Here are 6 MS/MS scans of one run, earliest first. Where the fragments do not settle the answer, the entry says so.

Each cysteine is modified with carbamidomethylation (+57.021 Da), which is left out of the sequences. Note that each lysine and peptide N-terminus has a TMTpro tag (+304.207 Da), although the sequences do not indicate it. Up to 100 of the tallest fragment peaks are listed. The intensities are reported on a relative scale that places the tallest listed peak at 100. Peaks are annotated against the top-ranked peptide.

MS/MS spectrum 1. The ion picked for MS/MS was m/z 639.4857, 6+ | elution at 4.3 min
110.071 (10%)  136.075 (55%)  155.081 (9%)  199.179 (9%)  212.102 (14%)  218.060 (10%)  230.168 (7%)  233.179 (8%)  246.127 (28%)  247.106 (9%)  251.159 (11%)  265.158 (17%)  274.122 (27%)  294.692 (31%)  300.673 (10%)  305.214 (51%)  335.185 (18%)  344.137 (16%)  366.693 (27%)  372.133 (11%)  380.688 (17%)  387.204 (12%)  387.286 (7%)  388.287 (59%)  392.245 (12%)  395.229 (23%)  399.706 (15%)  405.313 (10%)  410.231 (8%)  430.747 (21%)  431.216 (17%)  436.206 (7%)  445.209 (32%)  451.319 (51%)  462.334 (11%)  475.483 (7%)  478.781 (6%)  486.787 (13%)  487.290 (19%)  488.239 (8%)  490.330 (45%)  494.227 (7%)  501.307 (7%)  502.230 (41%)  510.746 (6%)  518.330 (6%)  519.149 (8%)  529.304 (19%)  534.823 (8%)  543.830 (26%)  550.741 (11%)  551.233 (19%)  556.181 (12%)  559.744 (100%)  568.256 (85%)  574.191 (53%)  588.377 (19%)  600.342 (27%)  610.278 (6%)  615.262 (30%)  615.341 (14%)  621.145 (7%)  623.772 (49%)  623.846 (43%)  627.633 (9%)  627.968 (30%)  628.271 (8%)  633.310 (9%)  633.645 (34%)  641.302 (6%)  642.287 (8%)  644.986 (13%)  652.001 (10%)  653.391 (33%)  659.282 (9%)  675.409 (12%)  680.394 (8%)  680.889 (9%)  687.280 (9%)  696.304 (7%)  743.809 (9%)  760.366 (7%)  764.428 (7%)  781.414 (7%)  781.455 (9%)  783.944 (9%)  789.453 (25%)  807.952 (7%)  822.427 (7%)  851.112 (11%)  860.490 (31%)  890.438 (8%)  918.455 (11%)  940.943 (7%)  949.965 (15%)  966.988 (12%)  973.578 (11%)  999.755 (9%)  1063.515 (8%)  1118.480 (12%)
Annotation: 110.071: Imm-H | 136.075: Imm-Y | 155.081: int PG | 212.102: int PGG | 218.060: int GC | 246.127: int IC-CO | 265.158: b2++ | 274.122: int IC | 294.692: y2++ | 300.673: b3++ | 305.214: tag ion | 372.133: int PGGC | 380.688: b4++ | 387.204: int ICL | 392.245: b1+ | 395.229: y4++ | 430.747: y5++ | 436.206: b5-H2O++ | 445.209: b5++ | 451.319: y1+ | 462.334: int GK-CO | 478.781: y6-NH3++ | 487.290: y6++ | 490.330: int GK | 501.307: a2+ | 502.230: b6++ | 519.149: int CEND | 529.304: b2+ | 534.823: y7-H2O++ | 543.830: y7++ | 550.741: b7-H2O++ | 551.233: b7-NH3++ | 559.744: b7++ | 574.191: int PGGCSD | 588.377: y2+ | 600.342: b3+ | 615.262: b8-NH3++ | 623.772: b8++ | 623.846: y8++ | 633.645: b11+++ | 644.986: y15+++ | 653.391: int YGK | 675.409: y3+ | 680.394: y9++ | 696.304: b9-H2O++ | 760.366: b4+ | 781.414: y11++ | 781.455: int QYGK | 789.453: y4+ | 860.490: y5+ | 918.455: y14++ | 949.965: b11++ | 966.988: y15++ | 973.578: y6+ | 1118.480: b7+
Candidate sequences: {"SHACENDQYGKPGGCSDICLLANSHK as its M+1 isotope": 0.99}

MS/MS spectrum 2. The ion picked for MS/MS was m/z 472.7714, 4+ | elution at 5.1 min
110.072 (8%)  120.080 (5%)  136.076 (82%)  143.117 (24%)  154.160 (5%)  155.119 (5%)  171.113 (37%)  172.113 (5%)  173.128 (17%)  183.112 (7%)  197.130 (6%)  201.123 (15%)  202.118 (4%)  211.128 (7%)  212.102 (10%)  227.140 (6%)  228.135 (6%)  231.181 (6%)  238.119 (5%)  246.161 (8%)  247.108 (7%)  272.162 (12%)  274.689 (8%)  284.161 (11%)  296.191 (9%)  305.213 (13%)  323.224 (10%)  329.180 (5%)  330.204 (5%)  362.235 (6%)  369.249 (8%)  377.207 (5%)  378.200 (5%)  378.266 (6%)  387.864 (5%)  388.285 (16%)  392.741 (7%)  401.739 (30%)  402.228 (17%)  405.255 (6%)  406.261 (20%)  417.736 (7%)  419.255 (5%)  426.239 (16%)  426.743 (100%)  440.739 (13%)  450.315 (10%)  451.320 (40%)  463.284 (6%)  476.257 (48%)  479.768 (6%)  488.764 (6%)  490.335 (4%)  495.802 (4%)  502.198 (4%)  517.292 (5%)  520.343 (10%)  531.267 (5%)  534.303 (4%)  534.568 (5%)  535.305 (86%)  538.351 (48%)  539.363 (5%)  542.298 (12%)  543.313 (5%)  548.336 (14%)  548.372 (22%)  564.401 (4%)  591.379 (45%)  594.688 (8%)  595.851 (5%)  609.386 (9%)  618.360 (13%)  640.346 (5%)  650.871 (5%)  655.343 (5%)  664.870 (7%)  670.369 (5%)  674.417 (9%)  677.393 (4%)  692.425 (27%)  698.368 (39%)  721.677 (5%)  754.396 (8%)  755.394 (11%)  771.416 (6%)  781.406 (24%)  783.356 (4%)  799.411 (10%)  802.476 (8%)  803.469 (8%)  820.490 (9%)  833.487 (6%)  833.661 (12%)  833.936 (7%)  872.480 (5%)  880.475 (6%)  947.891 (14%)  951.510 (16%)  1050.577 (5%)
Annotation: 136.076: Imm-Y | 296.191: y3-H2O++ | 305.213: tag ion | 329.180: int VQT | 378.266: a1+ | 406.261: b1+ | 451.320: y1+ | 495.802: y7-H2O++ | 517.292: b2-H2O+ | 520.343: y2-H2O+ | 535.305: b2+ | 538.351: y2+ | 591.379: y3-H2O+ | 595.851: y9++ | 609.386: y3+ | 670.369: a3+ | 677.393: y10++ | 692.425: y4-H2O+ | 698.368: b3+ | 781.406: b4+ | 820.490: y5-H2O+ | 880.475: b5+ | 951.510: b6+ | 1050.577: b7+
Candidate sequences: {"TEYT[Dehydrated]VAVQTASK": 0.45, "TEYTVAVQT[Dehydrated]ASK": 0.35}

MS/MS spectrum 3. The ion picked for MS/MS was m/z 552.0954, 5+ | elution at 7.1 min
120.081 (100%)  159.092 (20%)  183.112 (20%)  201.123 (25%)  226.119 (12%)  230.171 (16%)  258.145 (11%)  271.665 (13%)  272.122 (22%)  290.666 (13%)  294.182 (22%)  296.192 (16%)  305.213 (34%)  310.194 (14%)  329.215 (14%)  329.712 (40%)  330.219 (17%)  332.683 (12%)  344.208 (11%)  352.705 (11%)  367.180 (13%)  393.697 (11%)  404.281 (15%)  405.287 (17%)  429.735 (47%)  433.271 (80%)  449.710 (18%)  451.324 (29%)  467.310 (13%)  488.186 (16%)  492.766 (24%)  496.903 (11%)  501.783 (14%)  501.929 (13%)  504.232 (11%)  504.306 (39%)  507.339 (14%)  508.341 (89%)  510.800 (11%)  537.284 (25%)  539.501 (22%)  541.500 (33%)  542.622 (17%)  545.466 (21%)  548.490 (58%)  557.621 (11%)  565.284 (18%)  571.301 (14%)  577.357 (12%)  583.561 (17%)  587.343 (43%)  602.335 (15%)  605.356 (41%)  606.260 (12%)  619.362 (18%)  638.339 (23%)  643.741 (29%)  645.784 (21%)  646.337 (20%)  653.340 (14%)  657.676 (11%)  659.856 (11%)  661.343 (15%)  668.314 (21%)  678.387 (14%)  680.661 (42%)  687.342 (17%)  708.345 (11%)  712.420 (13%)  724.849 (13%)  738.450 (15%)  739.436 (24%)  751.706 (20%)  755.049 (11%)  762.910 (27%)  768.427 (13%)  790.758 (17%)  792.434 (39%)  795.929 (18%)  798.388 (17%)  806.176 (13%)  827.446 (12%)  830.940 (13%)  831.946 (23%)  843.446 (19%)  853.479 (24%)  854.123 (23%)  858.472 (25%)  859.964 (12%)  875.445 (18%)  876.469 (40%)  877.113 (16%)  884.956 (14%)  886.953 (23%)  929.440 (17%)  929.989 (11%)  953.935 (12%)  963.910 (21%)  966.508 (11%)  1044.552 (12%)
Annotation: -
Candidate sequences: unidentified

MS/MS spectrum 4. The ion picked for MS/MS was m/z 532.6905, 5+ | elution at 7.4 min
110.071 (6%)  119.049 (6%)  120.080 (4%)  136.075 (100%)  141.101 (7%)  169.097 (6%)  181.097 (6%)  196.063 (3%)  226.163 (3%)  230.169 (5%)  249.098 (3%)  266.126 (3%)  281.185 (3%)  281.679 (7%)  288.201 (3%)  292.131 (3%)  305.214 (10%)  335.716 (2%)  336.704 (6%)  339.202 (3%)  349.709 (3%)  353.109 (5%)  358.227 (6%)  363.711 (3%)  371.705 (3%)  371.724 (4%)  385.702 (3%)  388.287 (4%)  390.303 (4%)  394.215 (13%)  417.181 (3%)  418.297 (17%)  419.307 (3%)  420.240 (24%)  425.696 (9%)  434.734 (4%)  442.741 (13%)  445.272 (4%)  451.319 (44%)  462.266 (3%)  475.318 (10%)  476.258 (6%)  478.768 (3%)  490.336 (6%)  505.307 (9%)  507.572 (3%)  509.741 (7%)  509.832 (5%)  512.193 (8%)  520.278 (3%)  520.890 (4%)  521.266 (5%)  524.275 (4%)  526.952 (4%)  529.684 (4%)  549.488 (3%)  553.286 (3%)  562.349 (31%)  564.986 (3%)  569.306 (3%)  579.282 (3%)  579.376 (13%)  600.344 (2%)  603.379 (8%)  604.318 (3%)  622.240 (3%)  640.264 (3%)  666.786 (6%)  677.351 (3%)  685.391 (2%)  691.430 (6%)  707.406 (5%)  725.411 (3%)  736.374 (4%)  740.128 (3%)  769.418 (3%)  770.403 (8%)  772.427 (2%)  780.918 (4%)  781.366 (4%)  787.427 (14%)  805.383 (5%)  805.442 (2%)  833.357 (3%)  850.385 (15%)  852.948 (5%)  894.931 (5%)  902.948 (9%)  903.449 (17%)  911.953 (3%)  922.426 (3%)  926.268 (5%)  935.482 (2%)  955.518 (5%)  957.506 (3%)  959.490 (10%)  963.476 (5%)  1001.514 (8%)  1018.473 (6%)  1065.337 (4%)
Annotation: 110.071: Imm-H | 136.075: Imm-Y | 141.101: int PA-CO | 169.097: int PA | 226.163: y1++ | 266.126: int QH | 281.679: y2-NH3++ | 292.131: int YQ | 305.214: tag ion | 339.202: int PLQ | 371.724: y3++ | 390.303: a1+ | 418.297: b1+ | 451.319: y1+ | 475.318: b2+ | 476.258: int PLQH | 512.193: int HQMD | 562.349: y2-NH3+ | 579.376: y2+ | 603.379: b3+ | 604.318: int PLQHQ | 725.411: y3-NH3+ | 769.418: b5-H2O+ | 770.403: b5-NH3+ | 787.427: b5+ | 852.948: y11++ | 902.948: b14++ | 903.449: b14++ isotope | 955.518: b7+ | 959.490: b15++
Candidate sequences: {"LGQS[Dehydrated]DPAPLQHQMDIYQK": 0.70, "LGQSD[Dehydrated]PAPLQHQMDIYQK": 0.20}

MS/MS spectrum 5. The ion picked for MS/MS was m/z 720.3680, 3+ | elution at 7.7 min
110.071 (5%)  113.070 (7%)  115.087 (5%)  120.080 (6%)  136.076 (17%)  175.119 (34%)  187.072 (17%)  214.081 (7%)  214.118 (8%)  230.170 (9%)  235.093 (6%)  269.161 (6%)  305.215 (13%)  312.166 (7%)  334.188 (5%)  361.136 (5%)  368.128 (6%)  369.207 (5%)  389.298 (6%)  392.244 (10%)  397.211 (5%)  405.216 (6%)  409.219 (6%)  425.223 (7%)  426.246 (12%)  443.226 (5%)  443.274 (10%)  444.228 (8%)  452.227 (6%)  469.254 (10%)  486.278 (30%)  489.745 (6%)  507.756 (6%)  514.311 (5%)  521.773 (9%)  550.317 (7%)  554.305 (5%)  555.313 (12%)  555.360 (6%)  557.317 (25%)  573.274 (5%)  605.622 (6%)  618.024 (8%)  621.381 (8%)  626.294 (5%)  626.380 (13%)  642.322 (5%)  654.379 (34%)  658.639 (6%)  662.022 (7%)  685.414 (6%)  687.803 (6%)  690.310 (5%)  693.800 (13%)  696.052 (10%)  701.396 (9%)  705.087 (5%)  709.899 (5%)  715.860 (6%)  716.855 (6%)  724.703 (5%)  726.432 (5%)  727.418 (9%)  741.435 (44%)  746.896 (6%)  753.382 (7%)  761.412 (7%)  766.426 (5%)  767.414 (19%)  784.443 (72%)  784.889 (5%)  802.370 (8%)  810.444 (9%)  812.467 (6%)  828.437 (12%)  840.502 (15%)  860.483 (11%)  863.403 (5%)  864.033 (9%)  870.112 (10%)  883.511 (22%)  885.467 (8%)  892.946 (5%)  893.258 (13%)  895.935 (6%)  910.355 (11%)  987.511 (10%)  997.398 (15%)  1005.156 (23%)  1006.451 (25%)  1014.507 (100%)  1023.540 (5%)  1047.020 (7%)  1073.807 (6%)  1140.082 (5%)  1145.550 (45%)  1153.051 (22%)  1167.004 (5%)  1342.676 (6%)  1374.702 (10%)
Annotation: 136.076: Imm-Y | 175.119: y1+ | 187.072: int GE | 214.118: int VGG | 305.215: tag ion | 312.166: int PGR[Deamidated] | 361.136: int SSGE | 392.244: b1+ | 469.254: y4-NH3+ | 486.278: y4+ | 555.313: b2+ | 557.317: y5+ | 626.380: a3+ | 654.379: b3+ | 727.418: y7+ | 767.414: y8-NH3+ | 784.443: y8+ | 828.437: b5+ | 883.511: y9+ | 885.467: b6+ | 1014.507: b7+ | 1145.550: b8+
Candidate sequences: {"SYVSSGEMMVGGLAPGR[Deamidated]R": 0.90}

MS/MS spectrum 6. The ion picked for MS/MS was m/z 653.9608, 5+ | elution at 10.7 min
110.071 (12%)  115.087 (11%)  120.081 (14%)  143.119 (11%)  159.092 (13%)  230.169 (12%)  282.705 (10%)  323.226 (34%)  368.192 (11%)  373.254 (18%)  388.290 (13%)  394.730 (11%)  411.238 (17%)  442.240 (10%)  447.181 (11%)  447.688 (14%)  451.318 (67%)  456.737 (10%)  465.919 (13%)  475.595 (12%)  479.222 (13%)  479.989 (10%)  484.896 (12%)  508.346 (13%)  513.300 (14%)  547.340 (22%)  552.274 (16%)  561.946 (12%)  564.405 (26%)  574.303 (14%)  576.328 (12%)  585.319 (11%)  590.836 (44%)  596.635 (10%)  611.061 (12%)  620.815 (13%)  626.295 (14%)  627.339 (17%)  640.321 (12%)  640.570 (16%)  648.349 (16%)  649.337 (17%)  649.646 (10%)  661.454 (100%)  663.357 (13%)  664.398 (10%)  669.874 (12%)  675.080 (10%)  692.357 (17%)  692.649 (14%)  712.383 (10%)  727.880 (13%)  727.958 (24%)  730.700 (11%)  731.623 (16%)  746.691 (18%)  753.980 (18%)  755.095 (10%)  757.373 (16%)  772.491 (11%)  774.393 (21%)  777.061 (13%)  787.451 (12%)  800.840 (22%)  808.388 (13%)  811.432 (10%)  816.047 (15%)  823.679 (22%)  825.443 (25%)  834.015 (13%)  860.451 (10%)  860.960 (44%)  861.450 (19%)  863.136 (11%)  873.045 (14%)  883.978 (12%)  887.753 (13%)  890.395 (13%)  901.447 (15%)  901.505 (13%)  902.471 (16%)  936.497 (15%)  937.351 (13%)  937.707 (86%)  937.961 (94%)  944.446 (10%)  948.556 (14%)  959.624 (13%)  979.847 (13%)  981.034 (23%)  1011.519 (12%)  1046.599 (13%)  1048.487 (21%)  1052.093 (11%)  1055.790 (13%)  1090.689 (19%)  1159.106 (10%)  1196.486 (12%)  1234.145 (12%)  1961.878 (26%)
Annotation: 110.071: Imm-H | 159.092: Imm-W | 282.705: y2++ | 451.318: y1+ | 547.340: b2+ | 564.405: y2+ | 590.836: b8++ | 661.454: y3+ | 712.383: b10++ | 772.491: y4-H2O+ | 825.443: b12++ | 860.960: b13++ | 902.471: b14-H2O++ | 1011.519: b16++
Candidate sequences: {"ELPGQTLHWGPEATEAAGRGLQ[Deamidated]PLK": 0.60, "ELPGQTLHWGPEATEAAGRGLQPLK as its M+1 isotope": 0.30}

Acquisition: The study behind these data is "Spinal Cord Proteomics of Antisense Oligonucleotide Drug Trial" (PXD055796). Derived from Homo sapiens. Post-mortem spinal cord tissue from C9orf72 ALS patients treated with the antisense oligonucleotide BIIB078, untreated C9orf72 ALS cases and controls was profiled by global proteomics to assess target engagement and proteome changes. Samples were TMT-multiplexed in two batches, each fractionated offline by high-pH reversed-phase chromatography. Conditions of this sample: run type: fraction series; material: spinal cord tissue; extract: high-pH reversed-phase peptide fraction; fraction: 86. Digested with trypsin. The measurements used Orbitrap Astral as the mass spectrometer and HCD for fragmentation.